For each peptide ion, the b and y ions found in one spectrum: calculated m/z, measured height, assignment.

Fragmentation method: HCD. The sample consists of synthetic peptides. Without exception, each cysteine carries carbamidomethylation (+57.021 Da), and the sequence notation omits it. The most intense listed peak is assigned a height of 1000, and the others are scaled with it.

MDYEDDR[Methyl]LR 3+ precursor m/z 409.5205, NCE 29
175.12   90 <y1>, 229.66   260 <y3^2>, 247.07   60 <b2>, 287.18   460 <y4^2>, 288.20   20 <y2>
344.69   120 <y5^2>, 409.21   170 <y6^2>, 458.32   20 <y3>, 490.74   880 <y7^2>, 548.26   1000 <y8^2>

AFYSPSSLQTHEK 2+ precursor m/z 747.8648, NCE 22
147.11   40 <y1>, 219.11   330 <b2>, 276.16   50 <y2>, 382.18   370 <b3>, 413.21   50 <y3>
469.21   450 <b4>, 513.76   490 <y9^2>, 514.26   180 <y4>, 557.28   600 <y10^2>, 566.26   20 <b5>
638.81   910 <y11^2>, 642.32   80 <y5>, 653.29   20 <b6>, 712.35   140 <y12^2>, 740.33   20 <b7>
755.40   60 <y6>, 842.44   60 <y7>, 853.41   20 <b8>, 929.47   70 <y8>, 981.47   20 <b9>
1026.52   1000 <y9>, 1082.52   20 <b10>, 1113.55   370 <y10>, 1219.57   30 <b11>, 1276.62   160 <y11>
1348.62   30 <b12>

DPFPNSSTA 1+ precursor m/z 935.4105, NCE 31
213.09   130 <b2>, 360.16   170 <b3>, 457.21   40 <b4>, 479.21   30 <y5>, 571.25   40 <b5>
576.26   1000 <y6>, 658.28   60 <b6>, 723.33   140 <y7>, 745.32   30 <b7>, 820.38   40 <y8>

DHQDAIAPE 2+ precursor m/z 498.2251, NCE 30
148.06   20 <y1>, 245.11   1000 <y2>, 253.09   60 <b2>, 316.15   90 <y3>, 381.15   50 <b3>
496.18   80 <b4>, 567.22   240 <b5>, 680.30   240 <b6>, 751.34   250 <b7>

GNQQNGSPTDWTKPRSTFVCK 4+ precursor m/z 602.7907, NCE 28
147.11   74 <y1>, 172.07   235 <b2>, 300.13   162 <b3>, 307.14   74 <y2>, 408.56   29 <y10^3>
428.19   44 <b4>, 470.58   44 <y11^3>, 497.76   74 <y8^2>, 508.93   15 <y12^3>, 542.23   29 <b5>
542.61   15 <y13^3>, 561.81   59 <y9^2>, 574.96   1000 <y14^3>, 612.33   132 <y10^2>, 622.98   309 <y16^3>
660.99   279 <y17^3>, 701.34   29 <b19^3>, 703.68   74 <y18^3>, 705.37   162 <y11^2>, 741.36   177 <y6>
746.36   44 <y19^3>, 762.89   162 <y12^2>, 813.41   132 <y13^2>, 861.94   632 <y14^2>, 905.45   74 <y15^2>
933.96   74 <y16^2>, 990.98   29 <y17^2>, 994.51   59 <y8>

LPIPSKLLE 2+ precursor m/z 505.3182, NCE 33
148.06   50 <y1>, 211.14   650 <b2>, 261.14   40 <y2>, 324.23   70 <b3>, 343.71   120 <y6^2>
375.25   10 <b7^2>, 400.25   10 <y7^2>, 448.78   60 <y8^2>, 502.32   60 <y4>, 589.36   50 <y5>
636.41   40 <b6>, 686.41   1000 <y6>, 749.49   40 <b7>, 799.49   130 <y7>, 896.55   40 <y8>

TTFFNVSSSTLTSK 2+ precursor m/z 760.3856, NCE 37
147.11   200 <y1>, 203.10   400 <b2>, 234.14   340 <y2>, 335.19   660 <y3>, 350.17   150 <b3>
448.28   280 <y4>, 497.24   40 <b4>, 549.32   230 <y5>, 611.28   40 <b5>, 636.36   220 <y6>
659.34   10 <y12^2>, 710.35   40 <b6>, 723.39   390 <y7>, 810.42   1000 <y8>, 909.49   340 <y9>
1023.53   360 <y10>, 1170.60   200 <y11>, 1317.67   60 <y12>

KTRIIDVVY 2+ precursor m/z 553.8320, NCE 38
182.08   260 <y1>, 281.15   60 <y2>, 306.71   20 <b5^2>, 364.23   250 <b6^2>, 386.25   40 <b3>
413.76   110 <b7^2>, 499.34   20 <b4>, 612.42   60 <b5>, 727.45   1000 <b6>, 826.51   550 <b7>
925.58   80 <b8>

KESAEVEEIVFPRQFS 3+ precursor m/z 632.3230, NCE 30
106.05   40 <y1>, 253.12   30 <y2>, 258.14   10 <b2>, 317.67   130 <y5^2>, 387.19   60 <b7^2>
391.20   140 <y6^2>, 416.21   10 <b4>, 451.71   140 <b8^2>, 508.25   60 <b9^2>, 537.28   50 <y4>
545.26   120 <b5>, 557.78   20 <b10^2>, 626.32   20 <y10^2>, 634.33   1000 <y5>, 644.33   180 <b6>
757.90   20 <b13^2>, 773.37   180 <b7>, 781.40   800 <y6>, 821.93   60 <b14^2>, 880.47   470 <y7>
895.46   20 <b15^2>, 902.41   660 <b8>, 993.55   70 <y8>, 1015.49   350 <b9>, 1114.56   140 <b10>
1122.59   30 <y9>

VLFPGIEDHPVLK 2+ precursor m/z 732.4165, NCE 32
147.11   120 <y1>, 213.16   580 <b2>, 260.20   120 <y2>, 360.23   50 <b3>, 456.32   180 <y4>
504.28   60 <y9^2>, 552.81   1000 <y10^2>, 593.38   200 <y5>, 626.34   280 <y11^2>, 708.40   80 <y6>
837.45   190 <y7>, 950.53   70 <y8>, 1007.55   260 <y9>, 1104.60   710 <y10>, 1251.67   110 <y11>

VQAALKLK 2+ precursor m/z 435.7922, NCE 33
147.11   210 <y1>, 228.13   410 <b2>, 260.20   170 <y2>, 286.71   30 <y5^2>, 299.17   90 <b3>
370.21   20 <b4>, 386.26   30 <y7^2>, 388.29   220 <y3>, 501.38   150 <y4>, 572.41   250 <y5>
643.45   1000 <y6>, 724.47   20 <b7>, 771.51   170 <y7>

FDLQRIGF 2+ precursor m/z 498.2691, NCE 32
166.09   220 <y1>, 223.11   160 <y2>, 263.10   410 <b2>, 330.68   30 <b5^2>, 336.19   20 <y3>
367.22   40 <y6^2>, 376.19   30 <b3>, 492.29   280 <y4>, 620.35   630 <y5>, 660.35   170 <b5>
733.44   1000 <y6>, 773.43   50 <b6>, 830.45   100 <b7>, 848.46   800 <y7>

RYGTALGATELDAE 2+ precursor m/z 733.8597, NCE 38
148.06   930 <y1>, 219.10   610 <y2>, 320.17   40 <b2>, 334.12   70 <y3>, 360.20   130 <b7^2>
377.19   30 <b3>, 395.71   70 <b8^2>, 446.24   100 <b9^2>, 447.21   30 <y4>, 478.24   90 <b4>
510.76   20 <b10^2>, 549.28   440 <b5>, 662.36   620 <b6>, 719.38   570 <b7>, 790.42   600 <b8>
891.47   300 <b9>, 1020.51   1000 <b10>, 1133.59   90 <b11>, 1248.62   440 <b12>

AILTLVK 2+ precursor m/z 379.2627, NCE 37
147.11   820 <y1>, 185.13   390 <b2>, 246.18   1000 <y2>, 298.21   10 <b3>, 359.27   320 <y3>
460.31   340 <y4>, 573.40   280 <y5>, 686.48   10 <y6>